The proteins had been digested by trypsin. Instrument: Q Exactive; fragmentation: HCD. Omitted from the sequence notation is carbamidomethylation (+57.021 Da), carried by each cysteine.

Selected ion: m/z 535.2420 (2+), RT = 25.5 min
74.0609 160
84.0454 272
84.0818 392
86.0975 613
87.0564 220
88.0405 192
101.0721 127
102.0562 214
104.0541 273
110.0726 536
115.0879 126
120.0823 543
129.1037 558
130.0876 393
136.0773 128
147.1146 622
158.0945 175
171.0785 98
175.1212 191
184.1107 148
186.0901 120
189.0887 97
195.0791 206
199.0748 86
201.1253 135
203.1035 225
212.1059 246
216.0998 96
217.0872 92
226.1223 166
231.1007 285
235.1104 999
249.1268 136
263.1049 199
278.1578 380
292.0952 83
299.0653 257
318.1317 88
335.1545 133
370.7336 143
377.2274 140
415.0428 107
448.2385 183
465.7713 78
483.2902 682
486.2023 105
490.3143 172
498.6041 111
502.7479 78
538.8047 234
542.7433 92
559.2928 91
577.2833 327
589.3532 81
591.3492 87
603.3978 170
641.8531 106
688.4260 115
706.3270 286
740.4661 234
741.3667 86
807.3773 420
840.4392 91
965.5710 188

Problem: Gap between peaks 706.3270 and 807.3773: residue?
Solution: gap=101.0503; residue=threonine (T); residue mass=101.0477

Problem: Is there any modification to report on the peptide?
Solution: Modifications to report: none.

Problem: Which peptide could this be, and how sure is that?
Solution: DFTEEICR
Assignment confidence: very high, 99%

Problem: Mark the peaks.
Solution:
235.1104 → a2+
86.0975 → L/I immonium
120.0823 → F immonium
807.3773 → y6+
577.2833 → y4+
706.3270 → y5+
84.0454 → E-H2O immonium
102.0562 → E immonium
263.1049 → b2+
88.0405 → a1+
175.1212 → y1+
448.2385 → y3+
158.0945 → y1-NH3+
74.0609 → T immonium
335.1545 → y2+

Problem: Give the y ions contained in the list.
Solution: y1, y2, y3, y4, y5 and y6.

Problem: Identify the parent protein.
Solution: Isocitrate dehydrogenase [NAD] subunit alpha, mitochondrial (IDH3A, P50213), residues 353 to 360.